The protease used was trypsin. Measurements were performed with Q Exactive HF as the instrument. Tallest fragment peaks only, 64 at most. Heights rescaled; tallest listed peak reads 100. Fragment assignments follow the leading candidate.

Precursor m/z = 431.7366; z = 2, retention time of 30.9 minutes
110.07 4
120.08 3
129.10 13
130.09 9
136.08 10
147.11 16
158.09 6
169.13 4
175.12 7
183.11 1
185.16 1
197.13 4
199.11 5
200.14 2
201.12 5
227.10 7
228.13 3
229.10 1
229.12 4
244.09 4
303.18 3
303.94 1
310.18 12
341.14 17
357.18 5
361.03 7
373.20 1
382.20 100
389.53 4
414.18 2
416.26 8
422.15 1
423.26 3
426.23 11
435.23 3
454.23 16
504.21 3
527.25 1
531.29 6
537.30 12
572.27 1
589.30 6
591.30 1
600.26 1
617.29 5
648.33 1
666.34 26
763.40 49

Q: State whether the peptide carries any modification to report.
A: No.

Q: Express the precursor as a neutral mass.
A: Computed: 861.459 Da. Method: (m/z − 1.00728) × 2.

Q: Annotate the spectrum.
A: 147.11 is y1 +K, 310.18 is y2 +Y, 423.26 is y3 +I, 537.30 is y4 +N, 666.34 is y5 +E, 763.40 is y6 +P, 382.20 is y6 2+, 197.13 is b2 +VP, 129.10 is y1-H2O, 130.09 is y1-NH3, 648.33 is y5-H2O, 373.20 is y6-H2O 2+, 169.13 is a2, 199.11 is internal-PE-CO, 200.14 is internal-NI-CO, 227.10 is internal-PE, 228.13 is internal-NI, 244.09 is internal-EN, 341.14 is internal-PEN, 357.18 is internal-ENI, 454.23 is internal-PENI, 617.29 is internal-PENIY, 136.08 is immonium Y

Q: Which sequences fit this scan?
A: VPENIYK
Est. probability: 0.99
Not ruled out: none

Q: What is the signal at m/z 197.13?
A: For m/z 197.13, the assignment is b2: the first 2 residues (VP), charge 1+.

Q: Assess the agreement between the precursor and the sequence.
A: Against the calculated m/z of 431.7371, the error is -1.1 ppm.

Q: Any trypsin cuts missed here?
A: No.

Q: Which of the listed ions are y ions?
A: y1, y2, y3, y4, y5 and y6.